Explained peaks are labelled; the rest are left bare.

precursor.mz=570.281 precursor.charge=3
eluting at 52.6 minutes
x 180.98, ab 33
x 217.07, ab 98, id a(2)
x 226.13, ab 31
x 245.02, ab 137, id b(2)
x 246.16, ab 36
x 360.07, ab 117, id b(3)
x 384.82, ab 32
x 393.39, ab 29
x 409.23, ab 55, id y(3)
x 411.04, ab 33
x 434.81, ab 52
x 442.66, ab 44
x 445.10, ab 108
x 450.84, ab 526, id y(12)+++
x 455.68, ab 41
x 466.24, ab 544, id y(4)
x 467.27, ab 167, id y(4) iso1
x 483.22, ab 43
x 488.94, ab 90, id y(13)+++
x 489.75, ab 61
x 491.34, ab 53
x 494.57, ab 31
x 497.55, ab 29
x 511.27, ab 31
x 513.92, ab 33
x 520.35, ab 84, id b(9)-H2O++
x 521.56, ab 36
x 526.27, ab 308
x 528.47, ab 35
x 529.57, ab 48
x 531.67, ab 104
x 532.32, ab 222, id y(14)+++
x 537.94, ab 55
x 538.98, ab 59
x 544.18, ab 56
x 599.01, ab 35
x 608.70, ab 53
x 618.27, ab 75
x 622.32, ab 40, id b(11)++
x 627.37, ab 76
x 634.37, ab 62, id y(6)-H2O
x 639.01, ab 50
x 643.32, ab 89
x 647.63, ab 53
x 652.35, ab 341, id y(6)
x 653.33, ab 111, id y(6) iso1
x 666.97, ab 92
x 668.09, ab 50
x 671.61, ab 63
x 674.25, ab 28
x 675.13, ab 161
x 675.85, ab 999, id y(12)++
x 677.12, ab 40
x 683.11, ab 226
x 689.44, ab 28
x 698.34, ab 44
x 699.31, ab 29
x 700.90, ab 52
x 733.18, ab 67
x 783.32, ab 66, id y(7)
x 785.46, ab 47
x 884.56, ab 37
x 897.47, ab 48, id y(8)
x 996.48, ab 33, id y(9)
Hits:
#1 DEDPKKVNMSVGAYR (very strong, 99%)
Mods: none; Calculated monoisotopic mass: 1707.8250 Da; Matched intensity: 57%; Cleavages seen: 9 of 14; Source protein: Aspartate aminotransferase, cytoplasmic (aat2, O42652); Species: Schizosaccharomyces pombe; Measured neutral mass: 1707.821 Da; Residues whose order the peaks leave open: P4-K6, S10-V11, A13-R15

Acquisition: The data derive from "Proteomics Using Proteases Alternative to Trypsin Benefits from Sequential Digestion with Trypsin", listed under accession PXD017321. Taxonomy: Schizosaccharomyces pombe OY26. Conditions of this sample: strain: oy26; material: whole cell lysate; extract: in-gel digest with AspN. The protease used was Asp-N. Mass spectrometer: LTQ Orbitrap Elite. Fragmentation method: CID. The fragment scans are low resolution (about ±0.5 m/z).